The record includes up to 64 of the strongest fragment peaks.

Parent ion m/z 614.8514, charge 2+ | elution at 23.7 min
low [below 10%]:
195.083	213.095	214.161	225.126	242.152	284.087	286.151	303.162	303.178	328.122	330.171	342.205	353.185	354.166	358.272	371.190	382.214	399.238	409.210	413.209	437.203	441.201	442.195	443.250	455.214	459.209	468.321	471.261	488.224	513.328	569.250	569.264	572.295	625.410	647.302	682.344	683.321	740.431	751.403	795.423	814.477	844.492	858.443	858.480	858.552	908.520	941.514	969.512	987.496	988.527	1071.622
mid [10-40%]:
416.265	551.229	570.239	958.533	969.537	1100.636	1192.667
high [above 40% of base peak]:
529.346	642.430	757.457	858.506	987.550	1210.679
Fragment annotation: y2 (303.178), y3 (416.265), y4 (529.346), y5 (642.430), y6 (757.457), y7 (858.506), y8 (987.550), y9 (1100.636), b2 (242.152), b3 (371.190), y2-NH3 (286.151), y3-NH3 (399.238), y5-NH3 (625.410), y6-NH3 (740.431), y8-H2O (969.537), b2-NH3 (225.126), b3-H2O (353.185), b3-NH3 (354.166), b4-NH3 (455.214), b5-NH3 (570.239), b6-H2O (682.344), b6-NH3 (683.321), b7-H2O (795.423), int(DLL) (342.205), int(TDLL) (443.250), int(LETD) (459.209), int(LLLQ) (468.321)
Candidate sequences:
#1 QLETDLLLQR 99%
Modified residues: none | Formula: C53H93N15O18 | Error: +4.8 ppm | Bond coverage: 8 of 9 | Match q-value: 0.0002 | Taxon: Plasmodium berghei

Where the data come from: Protease for the digest: trypsin. The data come from timsTOF Pro.